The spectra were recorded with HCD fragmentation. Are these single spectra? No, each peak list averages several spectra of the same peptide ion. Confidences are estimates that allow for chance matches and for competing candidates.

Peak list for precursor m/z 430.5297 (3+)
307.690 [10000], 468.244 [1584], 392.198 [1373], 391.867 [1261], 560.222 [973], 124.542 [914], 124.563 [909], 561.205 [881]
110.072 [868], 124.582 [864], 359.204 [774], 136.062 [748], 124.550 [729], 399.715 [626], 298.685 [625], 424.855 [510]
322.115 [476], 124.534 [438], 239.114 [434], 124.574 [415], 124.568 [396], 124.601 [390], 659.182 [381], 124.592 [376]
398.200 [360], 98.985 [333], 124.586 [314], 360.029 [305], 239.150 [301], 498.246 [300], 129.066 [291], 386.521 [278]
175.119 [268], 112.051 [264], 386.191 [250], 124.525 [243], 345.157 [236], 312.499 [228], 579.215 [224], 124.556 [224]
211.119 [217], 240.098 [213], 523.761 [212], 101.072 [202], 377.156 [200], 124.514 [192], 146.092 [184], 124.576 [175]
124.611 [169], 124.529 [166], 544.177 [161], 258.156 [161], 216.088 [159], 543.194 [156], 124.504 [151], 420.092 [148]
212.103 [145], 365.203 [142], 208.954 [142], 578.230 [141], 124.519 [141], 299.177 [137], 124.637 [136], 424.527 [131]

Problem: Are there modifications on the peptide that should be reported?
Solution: Yes, namely phosphorylation on H3.

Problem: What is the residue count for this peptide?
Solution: Residues: 10.

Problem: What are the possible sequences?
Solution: QQH(ph)SDVRPSR
Match confidence: almost certain

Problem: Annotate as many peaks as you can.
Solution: y1 = 175.119, y3 = 359.204, y4^2 = 258.156, y5^2 = 307.690, y6^2 = 365.203, y8^3 = 345.157, y5-H2O^2 = 298.685, y5-NH3^2 = 299.177, y7-H2O^2 = 399.715, b2-H2O = 239.114, b2-NH3 = 240.098, b5-NH3 = 659.182, a1 = 101.072, p-H2O^3 = 424.527, p-NH3^3 = 424.855, int(H(ph)SD) = 420.092, immonium H = 110.072